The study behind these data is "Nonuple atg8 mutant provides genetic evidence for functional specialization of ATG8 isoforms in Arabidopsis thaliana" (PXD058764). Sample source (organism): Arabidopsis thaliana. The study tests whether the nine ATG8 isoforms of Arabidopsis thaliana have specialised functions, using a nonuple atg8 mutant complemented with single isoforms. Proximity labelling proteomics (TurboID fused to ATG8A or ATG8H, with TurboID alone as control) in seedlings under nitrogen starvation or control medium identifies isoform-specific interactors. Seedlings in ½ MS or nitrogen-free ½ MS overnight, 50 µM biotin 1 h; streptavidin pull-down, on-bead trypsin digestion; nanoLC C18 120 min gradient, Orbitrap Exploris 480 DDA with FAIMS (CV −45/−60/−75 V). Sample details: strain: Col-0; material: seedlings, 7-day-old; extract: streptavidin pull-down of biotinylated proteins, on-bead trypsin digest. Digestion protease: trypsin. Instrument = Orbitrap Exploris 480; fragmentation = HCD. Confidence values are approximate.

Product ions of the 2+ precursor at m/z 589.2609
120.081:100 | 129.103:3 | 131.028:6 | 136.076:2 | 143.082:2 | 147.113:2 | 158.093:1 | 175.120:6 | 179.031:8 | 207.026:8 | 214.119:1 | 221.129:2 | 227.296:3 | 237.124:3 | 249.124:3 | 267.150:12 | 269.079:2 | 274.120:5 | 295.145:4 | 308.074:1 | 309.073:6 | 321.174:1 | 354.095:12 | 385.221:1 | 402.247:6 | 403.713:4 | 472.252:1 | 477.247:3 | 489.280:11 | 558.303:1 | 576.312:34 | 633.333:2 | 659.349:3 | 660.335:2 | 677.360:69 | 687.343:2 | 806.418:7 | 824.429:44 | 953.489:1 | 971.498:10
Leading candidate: GC(+45.99)FFTSSGGLR (prob. 99%)
Modified residues: methylthio (MMTS) blocking on C2 | Chemical formula: C50H76N14O15S2 | Precursor error: +1.4 ppm | Intensity explained: 90% | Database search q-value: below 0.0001
Peak identities:
120.081:100 imm. F | 129.103:3 n/a | 131.028:6 n/a | 136.076:2 n/a | 143.082:2 n/a | 147.113:2 n/a | 158.093:1 y1-NH3 | 175.120:6 y1 | 179.031:8 a2 | 207.026:8 b2 | 214.119:1 n/a | 221.129:2 int FT-CO | 227.296:3 n/a | 237.124:3 n/a | 249.124:3 int FT | 267.150:12 int FF-CO | 269.079:2 n/a | 274.120:5 n/a | 295.145:4 int FF | 308.074:1 n/a | 309.073:6 n/a | 321.174:1 n/a | 354.095:12 b3 | 385.221:1 y4-NH3 | 402.247:6 y4 | 403.713:4 y8-H2O²⁺ | 472.252:1 y5-NH3 | 477.247:3 y9-H2O²⁺ | 489.280:11 y5 | 558.303:1 y6-H2O | 576.312:34 y6 | 633.333:2 n/a | 659.349:3 y7-H2O | 660.335:2 y7-NH3 | 677.360:69 y7 | 687.343:2 n/a | 806.418:7 y8-H2O | 824.429:44 y8 | 953.489:1 y9-H2O | 971.498:10 y9